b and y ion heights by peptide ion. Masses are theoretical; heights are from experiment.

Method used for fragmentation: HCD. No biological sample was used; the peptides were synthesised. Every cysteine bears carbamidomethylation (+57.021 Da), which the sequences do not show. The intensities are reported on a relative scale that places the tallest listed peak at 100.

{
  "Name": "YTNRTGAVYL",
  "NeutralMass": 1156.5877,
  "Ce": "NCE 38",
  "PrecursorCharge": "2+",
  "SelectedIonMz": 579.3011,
  "msms": [[132.102,23,"y1+"],[265.118,2,"b2+"],[295.165,47,"y2+"],[347.169,1,"b6++"],[379.161,1,"b3+"],[382.688,2,"b7++"],[535.262,12,"b4+"],[636.310,2,"b5+"],[693.331,9,"b6+"],[764.369,100,"b7+"],[779.441,2,"y7+"],[863.437,82,"b8+"],[893.484,11,"y8+"],[994.532,7,"y9+"],[1026.500,10,"b9+"]]
}

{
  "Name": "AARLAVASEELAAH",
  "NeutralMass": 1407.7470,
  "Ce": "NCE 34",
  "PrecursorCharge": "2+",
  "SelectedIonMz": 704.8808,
  "msms": [[143.081,1,"b2+"],[156.077,100,"y1+"],[227.114,33,"y2+"],[298.151,12,"y3+"],[299.183,4,"b3+"],[327.208,1,"b7++"],[370.724,1,"b8++"],[411.235,4,"y4+"],[435.246,3,"b9++"],[483.304,2,"b5+"],[499.767,8,"b10++"],[540.278,1,"y5+"],[556.309,2,"b11++"],[582.372,5,"b6+"],[591.828,1,"b12++"],[653.409,6,"b7+"],[740.441,3,"b8+"],[756.352,1,"y7+"],[827.389,1,"y8+"],[869.484,10,"b9+"],[926.458,1,"y9+"],[997.495,1,"y10+"],[998.527,30,"b10+"],[1111.611,8,"b11+"],[1182.648,17,"b12+"],[1253.685,22,"b13+"]]
}

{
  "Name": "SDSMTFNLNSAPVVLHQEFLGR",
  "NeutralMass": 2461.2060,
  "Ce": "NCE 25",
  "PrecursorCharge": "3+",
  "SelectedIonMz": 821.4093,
  "msms": [[175.119,3,"y1+"],[203.066,5,"b2+"],[232.140,3,"y2+"],[290.098,7,"b3+"],[345.224,2,"y3+"],[375.201,1,"y6++"],[421.139,3,"b4+"],[443.730,5,"y7++"],[492.293,4,"y4+"],[500.272,5,"y8++"],[522.186,17,"b5+"],[549.806,4,"y9++"],[621.336,4,"y5+"],[647.867,45,"y11++"],[669.255,10,"b6+"],[683.385,24,"y12++"],[726.902,37,"y13++"],[749.394,10,"y6+"],[783.298,4,"b7+"],[783.923,100,"y14++"],[840.465,56,"y15++"],[886.453,16,"y7+"],[896.382,11,"b8+"],[897.487,86,"y16++"],[971.021,97,"y17++"],[999.537,9,"y8+"],[1021.545,10,"y18++"],[1098.605,2,"y9+"],[1168.494,2,"b11+"],[1294.727,21,"y11+"],[1365.764,2,"y12+"]]
}

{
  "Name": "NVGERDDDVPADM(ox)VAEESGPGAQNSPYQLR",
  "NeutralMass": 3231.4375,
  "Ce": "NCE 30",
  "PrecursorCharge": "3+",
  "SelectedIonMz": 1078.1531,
  "msms": [[175.119,17,"y1+"],[288.203,17,"y2+"],[416.262,7,"y3+"],[615.815,34,"y11++"],[642.279,8,"b12++"],[644.326,13,"y12++"],[676.378,43,"y5+"],[715.796,19,"b13++"],[763.410,35,"y6+"],[765.330,4,"b14++"],[786.338,4,"b7+"],[800.849,4,"b15++"],[877.453,23,"y7+"],[901.365,60,"b8+"],[1000.433,100,"b9+"],[1005.511,30,"y8+"],[1076.548,15,"y9+"],[1097.486,4,"b10+"],[1114.474,22,"b22++"],[1117.013,4,"y21++"],[1133.570,12,"y10+"],[1168.523,9,"b11+"],[1230.623,40,"y11+"],[1283.550,14,"b12+"],[1287.644,37,"y12+"],[1374.676,27,"y13+"],[1430.585,7,"b13+"],[1503.719,15,"y14+"],[1529.654,5,"b14+"],[1529.670,5,"b29++"],[1632.761,8,"y15+"],[1703.798,10,"y16+"]]
}

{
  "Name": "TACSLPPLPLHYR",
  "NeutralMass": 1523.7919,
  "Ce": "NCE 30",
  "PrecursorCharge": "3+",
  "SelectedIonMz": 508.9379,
  "msms": [[173.092,14,"b2+"],[175.119,5,"y1+"],[333.123,3,"b3+"],[338.182,3,"y2+"],[343.193,17,"y5++"],[448.261,8,"y7++"],[475.241,8,"y3+"],[496.787,100,"y8++"],[533.239,6,"b5+"],[588.325,3,"y4+"],[630.292,4,"b6+"],[676.861,4,"y11++"],[685.378,40,"y5+"],[798.462,4,"y6+"],[895.515,20,"y7+"],[992.568,18,"y8+"]]
}

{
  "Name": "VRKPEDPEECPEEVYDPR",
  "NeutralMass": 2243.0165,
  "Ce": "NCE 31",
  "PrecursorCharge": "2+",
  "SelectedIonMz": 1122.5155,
  "msms": [[175.119,4,"y1+"],[272.172,100,"y2+"],[384.272,1,"b3+"],[610.367,1,"b5+"],[649.330,1,"y5+"],[725.394,39,"b6+"],[778.373,1,"y6+"],[951.489,1,"b8+"],[1080.532,1,"b9+"],[1164.499,1,"y9+"],[1519.637,12,"y12+"],[1634.664,1,"y13+"],[1972.859,27,"b16+"]]
}

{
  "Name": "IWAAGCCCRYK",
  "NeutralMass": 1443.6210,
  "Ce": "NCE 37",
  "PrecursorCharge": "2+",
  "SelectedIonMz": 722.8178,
  "msms": [[147.113,18,"y1+"],[300.171,41,"b2+"],[371.208,16,"b3+"],[502.199,9,"y7++"],[537.718,7,"y8++"],[573.236,10,"y9++"],[626.308,10,"y4+"],[786.339,16,"y5+"],[1003.391,45,"y7+"],[1074.428,54,"y8+"],[1145.465,100,"y9+"]]
}

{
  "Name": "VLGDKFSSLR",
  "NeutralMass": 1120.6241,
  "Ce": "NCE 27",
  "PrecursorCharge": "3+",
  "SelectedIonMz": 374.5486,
  "msms": [[175.119,11,"y1+"],[188.121,1,"y3++"],[213.160,12,"b2+"],[231.637,1,"y4++"],[270.181,1,"b3+"],[288.203,3,"y2+"],[305.171,1,"y5++"],[330.689,1,"b6++"],[369.219,35,"y6++"],[375.235,13,"y3+"],[417.721,2,"b8++"],[426.732,13,"y7++"],[455.243,100,"y8++"],[462.267,66,"y4+"],[511.785,82,"y9++"],[609.336,72,"y5+"],[737.430,6,"y6+"],[747.404,1,"b7+"],[834.436,1,"b8+"],[852.457,2,"y7+"],[909.479,4,"y8+"]]
}